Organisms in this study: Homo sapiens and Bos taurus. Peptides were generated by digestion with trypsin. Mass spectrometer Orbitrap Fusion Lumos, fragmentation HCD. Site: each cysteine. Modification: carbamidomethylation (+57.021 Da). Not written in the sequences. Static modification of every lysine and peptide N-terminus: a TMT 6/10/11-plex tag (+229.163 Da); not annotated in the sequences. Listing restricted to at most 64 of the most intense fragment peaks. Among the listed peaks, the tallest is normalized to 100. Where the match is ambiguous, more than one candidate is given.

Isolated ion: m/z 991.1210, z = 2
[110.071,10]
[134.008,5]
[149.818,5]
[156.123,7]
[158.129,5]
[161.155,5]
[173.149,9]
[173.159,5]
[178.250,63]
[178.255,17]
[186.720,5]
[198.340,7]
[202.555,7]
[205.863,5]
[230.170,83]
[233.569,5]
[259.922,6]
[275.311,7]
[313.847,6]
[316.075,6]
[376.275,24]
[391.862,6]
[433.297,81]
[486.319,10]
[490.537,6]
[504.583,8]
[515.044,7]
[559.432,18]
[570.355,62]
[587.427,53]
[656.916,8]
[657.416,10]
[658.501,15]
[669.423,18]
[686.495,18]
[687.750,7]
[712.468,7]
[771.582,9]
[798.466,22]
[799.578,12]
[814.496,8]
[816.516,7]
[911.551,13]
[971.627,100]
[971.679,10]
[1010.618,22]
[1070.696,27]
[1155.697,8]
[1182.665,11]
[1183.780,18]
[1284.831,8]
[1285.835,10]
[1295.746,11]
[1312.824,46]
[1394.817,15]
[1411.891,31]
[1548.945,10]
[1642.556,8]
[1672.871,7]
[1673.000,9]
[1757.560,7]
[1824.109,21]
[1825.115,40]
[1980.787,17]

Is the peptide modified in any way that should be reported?
No, none to report.

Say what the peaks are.
Imm-H 110.071; tag ion 230.170; y1 376.275; y2 433.297; a1 559.432; y3 570.355; b1 587.427; b8(2+) 656.916; b8(2+) isotope 657.416; a2 658.501; y4 669.423; b2 686.495; a3 771.582; y5 798.466; b3 799.578; y6 911.551; b5 971.627; y7 1010.618; b6 1070.696; y9 1182.665; b7 1183.780; a8 1284.831; a8 isotope 1285.835; y10 1295.746; b8 1312.824; y11 1394.817; b9 1411.891; b10 1548.945

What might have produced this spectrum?
KVLGDVIEVHGK
Confidence: 99%
Alternatives: none found

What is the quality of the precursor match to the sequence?
With a calculated m/z of 991.1243, the error comes to -3.3 ppm.

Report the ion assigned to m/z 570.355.
It is y3 at m/z 570.355: the last 3 residues (HGK), charge 1+.

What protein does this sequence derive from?
Alpha-crystallin B chain (CRYAB, P02511, Homo sapiens), residues 92 to 103; the same sequence is also encoded elsewhere (other genes: 1).

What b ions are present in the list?
b1, b2, b3, b5, b6, b7, b8, b9 and b10.